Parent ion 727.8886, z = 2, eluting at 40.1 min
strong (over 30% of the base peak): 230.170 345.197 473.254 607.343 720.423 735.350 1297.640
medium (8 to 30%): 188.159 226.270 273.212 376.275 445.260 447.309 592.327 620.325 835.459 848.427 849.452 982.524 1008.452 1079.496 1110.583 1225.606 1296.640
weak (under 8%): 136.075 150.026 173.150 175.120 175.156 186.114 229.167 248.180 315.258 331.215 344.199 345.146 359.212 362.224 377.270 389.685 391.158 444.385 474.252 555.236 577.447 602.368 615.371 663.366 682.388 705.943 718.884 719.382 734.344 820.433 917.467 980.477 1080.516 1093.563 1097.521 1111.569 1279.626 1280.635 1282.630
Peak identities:
y1+ 376.275
y2+ 447.309
y3+ 607.343
y4+ 720.423
y5+ 835.459
y6+ 982.524
y7+ 1110.583
b1+ 345.197
b2+ 473.254
b3+ 620.325
b4+ 735.350
b5+ 848.427
b6+ 1008.452
b7+ 1079.496
y7-NH3+ 1093.563
a2+ 445.260
a3+ 592.327
a5+ 820.433
parent-H2O++ 718.884
parent-NH3++ 719.382
internal QFD 391.158
tag ion 230.170
What it could be:
#1 (+229.16)-DQFDIC(+57.02)AK(+229.16) | 99%
Modified residues: a TMT 6/10/11-plex tag on the N-terminus, carbamidomethylation on C6 and a TMT 6/10/11-plex tag on K8; Calculated monoisotopic mass: 1453.7641 Da; Intensity explained: 66%; Backbone bonds with an ion: 7 of 7; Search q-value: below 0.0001; Organism: Homo sapiens; Precursor neutral mass: 1453.763 Da; Order not fixed by the main ion series: none

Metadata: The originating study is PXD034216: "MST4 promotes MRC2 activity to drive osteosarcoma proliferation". The sample comes from Homo sapiens. The sample: strain: SaOS-2; material: osteosarcoma cells; tmt mix: MST4 overexpression and empty vector control, three replicates each. Proteins were cut into peptides with trypsin. Acquisition details: instrument Orbitrap Fusion, fragmentation HCD.